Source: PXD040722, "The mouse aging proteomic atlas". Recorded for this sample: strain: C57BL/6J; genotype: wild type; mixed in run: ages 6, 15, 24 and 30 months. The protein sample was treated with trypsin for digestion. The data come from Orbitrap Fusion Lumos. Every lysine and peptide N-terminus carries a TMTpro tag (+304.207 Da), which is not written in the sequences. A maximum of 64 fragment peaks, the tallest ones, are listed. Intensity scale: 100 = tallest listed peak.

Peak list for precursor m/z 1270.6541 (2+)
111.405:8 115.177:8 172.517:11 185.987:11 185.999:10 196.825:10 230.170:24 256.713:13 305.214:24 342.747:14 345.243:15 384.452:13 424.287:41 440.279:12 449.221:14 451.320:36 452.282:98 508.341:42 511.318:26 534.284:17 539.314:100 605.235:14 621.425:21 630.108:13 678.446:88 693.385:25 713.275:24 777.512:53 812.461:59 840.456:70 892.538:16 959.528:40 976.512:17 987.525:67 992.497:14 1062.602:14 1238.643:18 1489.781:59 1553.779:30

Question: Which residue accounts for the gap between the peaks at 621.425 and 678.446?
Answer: The gap comes to 57.021. The residue that fits is glycine (G), residue mass 57.021.

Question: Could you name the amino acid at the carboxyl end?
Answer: Lysine (K).

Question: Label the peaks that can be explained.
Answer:
451.32 y1
508.34 y2
621.43 y3
678.45 y4
777.51 y5
892.54 y6
1553.78 y13
452.28 b1
539.31 b2
693.39 b4
840.46 b5
987.53 b6
1489.78 y13-CH4SO
992.50 y17-H2O^2+
424.29 a1
511.32 a2
812.46 a5
959.53 a6
449.22 internal PGFF
305.21 tag ion

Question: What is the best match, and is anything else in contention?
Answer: FSPGFFPGTGDM(+15.99)SDVGLGK, 99%